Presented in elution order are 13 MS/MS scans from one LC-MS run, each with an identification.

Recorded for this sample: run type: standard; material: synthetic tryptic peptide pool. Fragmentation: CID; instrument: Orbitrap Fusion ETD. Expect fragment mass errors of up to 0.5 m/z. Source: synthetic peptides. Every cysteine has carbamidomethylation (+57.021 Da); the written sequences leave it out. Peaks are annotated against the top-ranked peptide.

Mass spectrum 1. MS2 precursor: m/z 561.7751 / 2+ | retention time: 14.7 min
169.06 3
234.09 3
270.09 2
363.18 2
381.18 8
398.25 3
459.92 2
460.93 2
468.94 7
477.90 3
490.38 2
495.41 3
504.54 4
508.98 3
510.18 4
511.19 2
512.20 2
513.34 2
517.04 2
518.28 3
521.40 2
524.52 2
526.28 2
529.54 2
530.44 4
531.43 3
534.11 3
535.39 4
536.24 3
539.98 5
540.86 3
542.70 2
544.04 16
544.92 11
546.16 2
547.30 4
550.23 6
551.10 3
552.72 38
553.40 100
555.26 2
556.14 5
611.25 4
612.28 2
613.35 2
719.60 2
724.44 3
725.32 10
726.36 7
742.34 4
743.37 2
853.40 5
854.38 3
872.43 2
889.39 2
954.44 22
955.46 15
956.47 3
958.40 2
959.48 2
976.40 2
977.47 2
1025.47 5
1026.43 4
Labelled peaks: 234.09: y2 +SK; 510.18: y4 +EF; 611.25: y5 +T; 725.32: y6 +N; 853.40: y7 +Q; 954.44: y8 +T; 1025.47: y9 +A; 169.06: b2 +PA; 270.09: b3 +T; 398.25: b4 +Q; 512.20: b5 +N; 742.34: b7 +TE; 889.39: b8 +F; 976.40: b9 +S; 958.40: b9-H2O; 959.48: b9-NH3; 381.18: y3 or b4-NH3; 552.72: precursor-H2O(2+); 743.37: b7+i; 854.38: y7+i; 955.46: y8+i
Best match: PATQNTEFSK
Reliability: confident
Mods: none | Explained intensity: 36% | Cleavages seen: 9 of 9

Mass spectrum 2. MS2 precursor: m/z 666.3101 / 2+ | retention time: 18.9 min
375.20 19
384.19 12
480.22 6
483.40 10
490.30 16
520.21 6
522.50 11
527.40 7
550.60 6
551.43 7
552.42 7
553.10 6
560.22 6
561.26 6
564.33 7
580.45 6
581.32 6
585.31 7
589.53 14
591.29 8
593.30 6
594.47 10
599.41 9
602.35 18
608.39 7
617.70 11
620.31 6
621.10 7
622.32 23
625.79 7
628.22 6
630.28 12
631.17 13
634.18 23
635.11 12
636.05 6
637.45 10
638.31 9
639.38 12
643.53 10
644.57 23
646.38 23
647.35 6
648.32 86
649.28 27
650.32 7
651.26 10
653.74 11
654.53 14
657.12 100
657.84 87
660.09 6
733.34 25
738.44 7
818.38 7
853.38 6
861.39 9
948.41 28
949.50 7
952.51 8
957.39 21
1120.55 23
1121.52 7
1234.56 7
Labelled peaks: 375.20: y3 +SLR; 490.30: y4 +D; 646.38: y6 +GV; 733.34: y7 +S; 861.39: y8 +Q; 948.41: y9 +S; 1120.55: y11 +GD; 1234.56: y12 +N; 384.19: b4; 599.41: b6 +SQ; 957.39: b10; 581.32: b6-H2O; 657.12: precursor-H2O(2+); 647.35: y6+i; 949.50: y9+i; 1121.52: y11+i
Best match: PNGDSQSGVDSLR
Reliability: fairly confident
Mods: none | Explained intensity: 34% | Cleavages seen: 8 of 12

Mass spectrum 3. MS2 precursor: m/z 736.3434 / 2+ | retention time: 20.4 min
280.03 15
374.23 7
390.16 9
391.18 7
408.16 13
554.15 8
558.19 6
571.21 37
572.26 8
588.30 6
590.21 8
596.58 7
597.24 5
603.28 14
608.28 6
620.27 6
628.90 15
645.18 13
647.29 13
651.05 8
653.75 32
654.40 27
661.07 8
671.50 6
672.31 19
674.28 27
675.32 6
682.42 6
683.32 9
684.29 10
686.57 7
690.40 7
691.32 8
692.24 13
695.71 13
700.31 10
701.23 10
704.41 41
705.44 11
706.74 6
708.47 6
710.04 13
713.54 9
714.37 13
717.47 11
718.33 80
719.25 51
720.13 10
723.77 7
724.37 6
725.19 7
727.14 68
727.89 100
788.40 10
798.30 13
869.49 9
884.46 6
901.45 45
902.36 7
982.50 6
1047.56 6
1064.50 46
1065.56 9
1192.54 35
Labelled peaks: 280.03: y2 +NM[Oxidation]; 408.16: y3 +Q; 571.21: y4 +Y; 684.29: y5 +L; 798.30: y6 +N; 869.49: y7 +A; 982.50: y8 +L; 628.90: y10(2+) +HH; 603.28: b5; 674.28: b6 +A; 788.40: b7 +N; 901.45: b8 +L; 1064.50: b9 +Y; 1192.54: b10 +Q; 653.75: b11(2+) +N; 390.16: y3-H2O; 554.15: y4-NH3; 884.46: b8-NH3; 1047.56: b9-NH3; 727.14: precursor-H2O(2+); 572.26: y4+i; 675.32: b6+i; 902.36: b8+i; 1065.56: b9+i
Best match: TNHHLANLYQNM[Oxidation]
Reliability: confident
Mods: oxidation on M12 | Explained intensity: 43% | Cleavages seen: 9 of 11

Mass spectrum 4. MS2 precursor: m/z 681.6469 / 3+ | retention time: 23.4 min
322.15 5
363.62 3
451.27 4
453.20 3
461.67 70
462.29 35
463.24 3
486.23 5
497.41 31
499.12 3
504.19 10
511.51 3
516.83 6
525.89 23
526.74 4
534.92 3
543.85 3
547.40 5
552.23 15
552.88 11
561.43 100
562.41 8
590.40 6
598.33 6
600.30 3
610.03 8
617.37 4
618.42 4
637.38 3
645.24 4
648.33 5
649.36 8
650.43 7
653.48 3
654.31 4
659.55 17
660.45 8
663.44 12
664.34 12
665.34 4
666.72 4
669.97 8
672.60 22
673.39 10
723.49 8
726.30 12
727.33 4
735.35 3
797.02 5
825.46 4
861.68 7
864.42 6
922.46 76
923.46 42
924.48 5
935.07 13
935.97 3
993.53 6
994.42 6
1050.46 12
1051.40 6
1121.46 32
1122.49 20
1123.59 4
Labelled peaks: 322.15: y2 +FR; 451.27: y3 +E; 598.33: y4 +M[Oxidation]; 726.30: y5 +Q; 363.62: y5(2+); 825.46: y6 +V; 922.46: y7 +P; 993.53: y8 +A; 497.41: y8(2+); 590.40: y10(2+) +GE; 649.36: y17(3+); 462.29: b4; 648.33: b6 +DA; 735.35: b7 +S; 864.42: b8 +E; 1050.46: b10 +GE; 525.89: b10(2+); 1121.46: b11 +A; 561.43: b11(2+); 659.55: b13(2+) +PV; 723.49: b14(2+) +Q; 797.02: b15(2+) +M[Oxidation]; 935.07: b17(2+) +EF; 552.23: b11-H2O(2+); 461.67: b9(2+) or y7(2+); 463.24: b4+i; 727.33: y5+i; 923.46: y7+i; 1051.40: b10+i
Best match: PVHQDASEGEAPVQM[Oxidation]EFR
Reliability: confident
Mods: oxidation on M15 | Explained intensity: 71% | Cleavages seen: 13 of 17

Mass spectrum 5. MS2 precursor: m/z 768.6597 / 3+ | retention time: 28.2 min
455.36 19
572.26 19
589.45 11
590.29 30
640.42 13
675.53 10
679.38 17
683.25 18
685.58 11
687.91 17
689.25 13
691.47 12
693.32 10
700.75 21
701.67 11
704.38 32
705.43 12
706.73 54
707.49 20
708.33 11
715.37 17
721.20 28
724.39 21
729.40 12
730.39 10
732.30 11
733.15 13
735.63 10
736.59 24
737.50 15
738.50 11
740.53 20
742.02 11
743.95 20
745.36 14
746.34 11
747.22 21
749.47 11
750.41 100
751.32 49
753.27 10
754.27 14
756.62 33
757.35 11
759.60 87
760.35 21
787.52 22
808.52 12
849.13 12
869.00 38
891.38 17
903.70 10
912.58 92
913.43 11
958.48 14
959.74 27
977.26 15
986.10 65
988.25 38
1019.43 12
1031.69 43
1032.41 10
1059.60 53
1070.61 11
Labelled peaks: 590.29: y5; 689.25: y6 +V; 891.38: y8 +DS; 1019.43: y9 +Q; 787.52: y14(2+); 869.00: y15(2+) +Y; 912.58: y16(2+) +S; 986.10: y17(2+) +F; 1059.60: y18(2+) +F; 808.52: b14(2+); 1070.61: b9 or b19-H2O(2+)
Best match: GEFFSYSDHSQQDSVQEGEK
Reliability: confident
Mods: none | Explained intensity: 25% | Cleavages seen: 9 of 19

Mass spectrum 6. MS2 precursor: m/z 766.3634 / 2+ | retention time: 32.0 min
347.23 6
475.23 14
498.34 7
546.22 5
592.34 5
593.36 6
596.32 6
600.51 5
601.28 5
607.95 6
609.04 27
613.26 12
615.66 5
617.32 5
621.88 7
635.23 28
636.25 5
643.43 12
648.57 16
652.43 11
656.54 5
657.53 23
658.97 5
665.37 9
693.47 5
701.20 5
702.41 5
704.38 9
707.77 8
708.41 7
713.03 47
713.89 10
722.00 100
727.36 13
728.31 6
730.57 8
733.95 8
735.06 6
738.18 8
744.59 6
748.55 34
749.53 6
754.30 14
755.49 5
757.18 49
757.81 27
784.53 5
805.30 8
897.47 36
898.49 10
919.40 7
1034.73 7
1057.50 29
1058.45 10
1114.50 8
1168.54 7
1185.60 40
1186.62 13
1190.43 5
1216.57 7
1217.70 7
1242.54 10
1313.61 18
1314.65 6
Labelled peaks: 347.23: y4; 475.23: y6 +GA; 635.23: y7 +C; 748.55: y8 +L; 805.30: y9 +G; 919.40: y10 +N; 1190.43: y12 +RD; 652.43: y13(2+) +L; 498.34: b4; 613.26: b5 +D; 727.36: b6 +N; 784.53: b7 +G; 897.47: b8 +L; 1057.50: b9 +C; 1114.50: b10 +G; 1185.60: b11 +A; 1242.54: b12 +G; 1313.61: b13 +A; 657.53: b13(2+); 722.00: b14(2+) +E; 617.32: y7-H2O; 643.43: y13-H2O(2+); 596.32: b5-NH3; 1168.54: b11-NH3; 757.18: precursor-H2O(2+); 636.25: y7+i; 728.31: b6+i; 749.53: y8+i; 898.49: b8+i; 1058.45: b9+i; 1186.62: b11+i; 1314.65: b13+i
Best match: LDLRDNGLCGAGAEA
Reliability: confident
Mods: only the fixed ones | Explained intensity: 64% | Cleavages seen: 13 of 14

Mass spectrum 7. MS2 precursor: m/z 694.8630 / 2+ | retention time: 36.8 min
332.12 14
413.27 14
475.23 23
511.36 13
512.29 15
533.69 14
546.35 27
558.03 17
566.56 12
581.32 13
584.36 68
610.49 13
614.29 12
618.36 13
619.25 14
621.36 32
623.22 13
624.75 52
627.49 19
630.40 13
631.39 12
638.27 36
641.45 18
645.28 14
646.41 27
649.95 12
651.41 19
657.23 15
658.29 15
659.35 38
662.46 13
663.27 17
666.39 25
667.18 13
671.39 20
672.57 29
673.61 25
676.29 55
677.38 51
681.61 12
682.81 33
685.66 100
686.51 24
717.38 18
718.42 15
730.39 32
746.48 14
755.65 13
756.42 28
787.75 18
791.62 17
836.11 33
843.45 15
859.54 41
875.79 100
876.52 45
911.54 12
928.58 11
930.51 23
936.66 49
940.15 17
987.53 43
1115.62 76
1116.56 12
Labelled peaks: 475.23: y5; 546.35: y6 +A; 659.35: y7 +L; 730.39: y8 +A; 859.54: y9 +E; 930.51: y10 +A; 987.53: y11 +G; 1115.62: y13 +GA; 638.27: y14(2+) +C; 843.45: b9; 512.29: b6-H2O; 641.45: y7-H2O or b7-H2O; 685.66: precursor-H2O(2+); 1116.56: y13+i
Best match: LCGAGAEALAGALSK
Reliability: confident
Mods: only the fixed ones | Explained intensity: 30% | Cleavages seen: 9 of 14

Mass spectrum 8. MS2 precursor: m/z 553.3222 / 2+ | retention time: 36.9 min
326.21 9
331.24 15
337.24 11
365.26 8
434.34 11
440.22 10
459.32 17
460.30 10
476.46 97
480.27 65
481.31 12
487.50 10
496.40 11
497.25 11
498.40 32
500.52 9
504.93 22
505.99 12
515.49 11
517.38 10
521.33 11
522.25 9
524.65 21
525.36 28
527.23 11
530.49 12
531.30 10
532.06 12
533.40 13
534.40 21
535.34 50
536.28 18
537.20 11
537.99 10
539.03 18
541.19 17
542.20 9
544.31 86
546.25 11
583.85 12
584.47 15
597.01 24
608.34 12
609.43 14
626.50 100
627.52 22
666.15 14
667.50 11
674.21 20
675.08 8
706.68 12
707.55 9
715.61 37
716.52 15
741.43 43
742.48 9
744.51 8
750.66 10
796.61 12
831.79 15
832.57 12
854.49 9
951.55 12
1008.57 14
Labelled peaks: 498.40: y4; 626.50: y5 +Q; 741.43: y6 +D; 854.49: y7 +L; 951.55: y8 +P; 476.46: y8(2+); 1008.57: y9 +G; 504.93: y9(2+); 365.26: b4; 480.27: b5 +D; 608.34: b6 +Q; 337.24: a4; 544.31: precursor-H2O(2+); 481.31: b5+i; 627.52: y5+i; 742.48: y6+i
Best match: PGPLDQPLLR
Reliability: confident
Mods: none | Explained intensity: 45% | Cleavages seen: 6 of 9

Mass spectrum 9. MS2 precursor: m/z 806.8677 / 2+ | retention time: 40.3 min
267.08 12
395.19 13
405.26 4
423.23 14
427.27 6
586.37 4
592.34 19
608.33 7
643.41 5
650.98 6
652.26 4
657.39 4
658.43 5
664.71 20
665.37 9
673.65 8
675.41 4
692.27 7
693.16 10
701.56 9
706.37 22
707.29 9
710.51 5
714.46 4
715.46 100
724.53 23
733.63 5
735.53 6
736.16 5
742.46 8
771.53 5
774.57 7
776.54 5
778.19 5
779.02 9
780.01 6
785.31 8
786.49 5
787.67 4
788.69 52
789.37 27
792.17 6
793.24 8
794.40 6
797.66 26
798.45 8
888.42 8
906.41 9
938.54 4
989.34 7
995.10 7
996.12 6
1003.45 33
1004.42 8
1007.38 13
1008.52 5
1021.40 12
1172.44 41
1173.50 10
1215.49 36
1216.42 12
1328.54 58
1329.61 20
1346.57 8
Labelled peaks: 267.08: y2 +TF; 592.34: y5 +PDL; 707.29: y6 +D; 1172.44: y10; 643.41: y11(2+) +I; 742.46: y13(2+) +PT; 675.41: b6; 906.41: b8 +AC; 1021.40: b9 +D; 1346.57: b12 +PDL; 724.53: b13(2+) +T; 423.23: b4-H2O; 657.39: b6-H2O; 888.42: b8-H2O; 1003.45: b9-H2O; 1215.49: b11-H2O; 1328.54: b12-H2O; 715.46: b13-H2O(2+); 797.66: precursor-H2O(2+); 1004.42: b9-H2O+i; 1173.50: y10+i; 1216.42: b11-H2O+i; 1329.61: b12-H2O+i
Best match: EPTIPHACDPDLTF
Reliability: confident
Mods: only the fixed ones | Explained intensity: 57% | Cleavages seen: 8 of 13

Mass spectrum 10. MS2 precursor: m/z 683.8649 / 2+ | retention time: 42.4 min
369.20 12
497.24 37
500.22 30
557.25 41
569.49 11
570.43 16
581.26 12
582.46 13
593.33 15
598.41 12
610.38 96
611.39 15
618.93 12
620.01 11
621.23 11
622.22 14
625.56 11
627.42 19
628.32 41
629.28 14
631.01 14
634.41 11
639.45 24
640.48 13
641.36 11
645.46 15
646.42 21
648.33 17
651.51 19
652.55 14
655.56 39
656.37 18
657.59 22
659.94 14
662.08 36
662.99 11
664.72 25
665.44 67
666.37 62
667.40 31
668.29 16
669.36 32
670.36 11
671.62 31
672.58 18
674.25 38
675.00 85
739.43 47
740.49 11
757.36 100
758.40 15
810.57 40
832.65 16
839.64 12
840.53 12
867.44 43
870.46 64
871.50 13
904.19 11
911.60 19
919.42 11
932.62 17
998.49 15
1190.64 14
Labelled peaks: 500.22: y5; 557.25: y6 +G; 628.32: y7 +A; 757.36: y8 +E; 870.46: y9 +I; 998.49: y10 +Q; 369.20: b4; 497.24: b5 +Q; 610.38: b6 +I; 739.43: b7 +E; 810.57: b8 +A; 867.44: b9 +G; 1190.64: b12 +PPE; 593.33: b6-NH3; 582.46: a6; 675.00: precursor-H2O(2+); 611.39: b6+i; 629.28: y7+i; 740.49: b7+i; 758.40: y8+i; 871.50: y9+i
Best match: AALLQIEAGPPESA
Reliability: confident
Mods: none | Explained intensity: 47% | Cleavages seen: 7 of 13

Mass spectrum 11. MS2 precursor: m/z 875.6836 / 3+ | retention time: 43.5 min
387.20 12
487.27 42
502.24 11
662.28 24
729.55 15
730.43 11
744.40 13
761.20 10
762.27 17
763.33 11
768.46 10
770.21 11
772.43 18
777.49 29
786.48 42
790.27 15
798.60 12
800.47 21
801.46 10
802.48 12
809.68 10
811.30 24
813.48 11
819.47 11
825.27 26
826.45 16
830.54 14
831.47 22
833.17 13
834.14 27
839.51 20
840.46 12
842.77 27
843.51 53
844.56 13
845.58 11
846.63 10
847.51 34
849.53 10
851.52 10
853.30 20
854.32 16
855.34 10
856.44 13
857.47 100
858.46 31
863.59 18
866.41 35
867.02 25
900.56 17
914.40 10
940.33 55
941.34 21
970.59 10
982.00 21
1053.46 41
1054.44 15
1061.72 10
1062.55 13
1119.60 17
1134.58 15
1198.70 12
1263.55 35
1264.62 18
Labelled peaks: 387.20: y3 +PDR; 502.24: y4 +D; 662.28: y5 +C; 825.27: y6 +Y; 940.33: y7 +D; 1053.46: y8 +L; 1198.70: y19(2+); 786.48: b13(2+); 842.77: b14(2+) +L; 900.56: b15(2+) +D; 982.00: b16(2+) +Y; 1119.60: b18(2+) +CD; 777.49: b13-H2O(2+); 826.45: y6+i; 941.34: y7+i; 1054.44: y8+i
Best match: DLESM[Oxidation]GYHFCDSLLDYCDPDR selected as M+1
Reliability: fairly confident
Mods: oxidation on M5 | Explained intensity: 30% | Cleavages seen: 7 of 20

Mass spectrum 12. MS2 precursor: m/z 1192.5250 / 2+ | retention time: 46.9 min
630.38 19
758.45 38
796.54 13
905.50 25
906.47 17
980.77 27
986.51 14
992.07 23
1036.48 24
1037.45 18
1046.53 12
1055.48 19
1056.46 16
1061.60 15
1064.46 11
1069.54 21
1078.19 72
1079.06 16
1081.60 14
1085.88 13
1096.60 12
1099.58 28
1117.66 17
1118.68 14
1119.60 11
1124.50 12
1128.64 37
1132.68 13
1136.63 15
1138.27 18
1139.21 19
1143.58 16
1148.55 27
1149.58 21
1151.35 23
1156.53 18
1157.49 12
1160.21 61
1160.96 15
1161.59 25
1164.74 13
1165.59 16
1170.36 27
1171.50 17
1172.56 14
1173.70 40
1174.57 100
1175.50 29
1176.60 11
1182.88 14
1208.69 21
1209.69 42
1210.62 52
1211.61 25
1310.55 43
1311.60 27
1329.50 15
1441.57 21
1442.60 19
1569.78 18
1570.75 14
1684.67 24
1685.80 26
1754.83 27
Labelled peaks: 630.38: y5; 758.45: y7 +GA; 905.50: y8 +M[Oxidation]; 1036.48: y9 +M; 1310.55: y11 +NC; 1441.57: y12 +M; 1569.78: y13 +Q; 1684.67: y14 +D; 992.07: y17(2+) +GLQ; 1078.19: y19(2+) +GD; 1055.48: b10-H2O; 1170.36: b11-NH3; 1329.50: b12-H2O; 1182.88: precursor-H2O(2+); 906.47: y8+i; 1037.45: y9+i; 1171.50: b11-NH3+i; 1311.60: y11+i; 1442.60: y12+i; 1570.75: y13+i; 1685.80: y14+i
Best match: EVGDGLQDQMNCMM[Oxidation]GALQELK selected as M+1
Reliability: fairly confident
Could also be: EVGDGLQDQMNCM[Oxidation]MGALQELK selected as M+1, doubtful
The doubt is over which residue is modified.
Mods: oxidation on M14 | Explained intensity: 35% | Cleavages seen: 10 of 20

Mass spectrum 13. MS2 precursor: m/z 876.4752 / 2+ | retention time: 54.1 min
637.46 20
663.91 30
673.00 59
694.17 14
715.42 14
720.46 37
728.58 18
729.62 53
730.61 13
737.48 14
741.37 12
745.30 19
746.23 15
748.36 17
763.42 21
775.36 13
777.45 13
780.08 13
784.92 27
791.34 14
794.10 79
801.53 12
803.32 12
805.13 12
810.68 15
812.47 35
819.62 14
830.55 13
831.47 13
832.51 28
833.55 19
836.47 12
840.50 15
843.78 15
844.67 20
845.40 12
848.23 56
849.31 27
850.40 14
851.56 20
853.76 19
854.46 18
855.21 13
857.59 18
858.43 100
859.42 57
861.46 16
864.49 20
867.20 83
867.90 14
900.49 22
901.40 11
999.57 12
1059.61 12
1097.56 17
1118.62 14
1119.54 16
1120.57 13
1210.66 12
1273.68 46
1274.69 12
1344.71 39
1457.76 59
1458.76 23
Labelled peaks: 1097.56: y9; 1210.66: y10 +L; 812.47: y14(2+); 1059.61: b10; 1273.68: b12 +DV; 1344.71: b13 +A; 673.00: b13(2+); 1457.76: b14 +I; 729.62: b14(2+); 794.10: b15(2+) +E; 637.46: b7-H2O or b12(2+); 867.20: precursor-H2O(2+); 1274.69: b12+i; 1458.76: b14+i
Best match: AGAQTLLTFRDVAIEF
Reliability: fairly confident
Mods: none | Explained intensity: 36% | Cleavages seen: 8 of 15